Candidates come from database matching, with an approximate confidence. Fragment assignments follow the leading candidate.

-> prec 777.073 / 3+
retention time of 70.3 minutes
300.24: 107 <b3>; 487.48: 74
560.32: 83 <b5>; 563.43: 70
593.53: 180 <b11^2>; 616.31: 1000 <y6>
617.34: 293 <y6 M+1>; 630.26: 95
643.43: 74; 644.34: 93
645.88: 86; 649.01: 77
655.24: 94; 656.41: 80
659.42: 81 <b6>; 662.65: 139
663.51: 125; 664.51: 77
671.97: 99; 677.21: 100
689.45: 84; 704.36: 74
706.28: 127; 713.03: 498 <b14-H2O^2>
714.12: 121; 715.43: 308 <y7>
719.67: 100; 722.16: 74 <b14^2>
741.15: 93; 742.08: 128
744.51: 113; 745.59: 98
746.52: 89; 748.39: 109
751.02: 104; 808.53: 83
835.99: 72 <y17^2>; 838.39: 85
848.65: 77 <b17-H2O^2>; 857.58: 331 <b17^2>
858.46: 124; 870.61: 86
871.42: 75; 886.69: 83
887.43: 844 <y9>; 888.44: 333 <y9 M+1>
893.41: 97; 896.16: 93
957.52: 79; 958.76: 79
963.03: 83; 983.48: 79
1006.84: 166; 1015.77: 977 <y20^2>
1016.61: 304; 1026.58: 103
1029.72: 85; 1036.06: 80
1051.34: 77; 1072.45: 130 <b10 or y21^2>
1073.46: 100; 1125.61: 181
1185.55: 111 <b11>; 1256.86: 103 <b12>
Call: DALPYVNSVLIASVN(+0.98)GVPADSAR
Conf.: very likely
Modifications: deamidation on N15 | Molecular formula: C102H165N27O35 | Calculated mass: 2328.1961 Da | Bonds covered: 8 of 22 | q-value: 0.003 | Source protein: Uncharacterized protein (TCDM_08375, V5ASD7) | Residues: 80-102 | Taxon: Trypanosoma cruzi | Stretches of unproven order: D1-L3, P4-Y5, N7-I11, S13-V14, N15-G16, P18-R23

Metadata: Species: Trypanosoma cruzi Dm28c. Recorded for this sample: strain: Dm28c; genotype: wild type. The protease here was trypsin. Instrument for these spectra: LTQ Orbitrap XL ETD. Expect fragment mass errors of up to 0.5 m/z.